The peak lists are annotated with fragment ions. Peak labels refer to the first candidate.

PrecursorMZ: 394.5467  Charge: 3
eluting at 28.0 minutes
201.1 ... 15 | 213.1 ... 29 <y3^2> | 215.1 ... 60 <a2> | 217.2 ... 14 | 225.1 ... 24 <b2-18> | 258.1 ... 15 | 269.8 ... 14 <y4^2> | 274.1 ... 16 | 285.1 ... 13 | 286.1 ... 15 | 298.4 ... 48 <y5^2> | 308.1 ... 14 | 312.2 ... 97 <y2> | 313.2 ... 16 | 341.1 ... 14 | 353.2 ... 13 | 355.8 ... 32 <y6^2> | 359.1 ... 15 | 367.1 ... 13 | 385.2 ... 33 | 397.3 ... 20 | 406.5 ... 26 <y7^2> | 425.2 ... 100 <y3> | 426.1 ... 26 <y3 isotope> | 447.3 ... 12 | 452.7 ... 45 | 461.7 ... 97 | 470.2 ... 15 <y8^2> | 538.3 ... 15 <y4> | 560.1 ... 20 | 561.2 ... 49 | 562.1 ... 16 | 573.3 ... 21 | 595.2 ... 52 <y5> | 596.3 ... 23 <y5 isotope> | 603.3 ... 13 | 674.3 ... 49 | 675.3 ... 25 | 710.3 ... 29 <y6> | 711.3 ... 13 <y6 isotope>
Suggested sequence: ELQTDGLIHR
Confidence: secure, 99%
Modifications: none
Elemental formula: C50H84N16O17
Monoisotopic mass: 1180.6200 Da
Share of listed intensity explained: 51%
Backbone bonds with an ion: 7 of 9
Source protein: Uncharacterized HTH-type transcriptional regulator YdzF (ydzF, O31494)
Protein positions: 60-69
Organism: Bacillus subtilis
Order not shown by the fragments: E1-L2, H9-R10

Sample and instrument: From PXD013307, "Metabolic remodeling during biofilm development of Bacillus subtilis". The sample was obtained from Bacillus subtilis subsp. subtilis NCIB 3610 = ATCC 6051 = DSM 10. Sample conditions: strain: NCIB 3610; material: pellicle biofilm cells; time: 28 h. Proteins were subjected to digestion with trypsin. Fragmentation mode: HCD. Fragment tolerance: 0.5 m/z.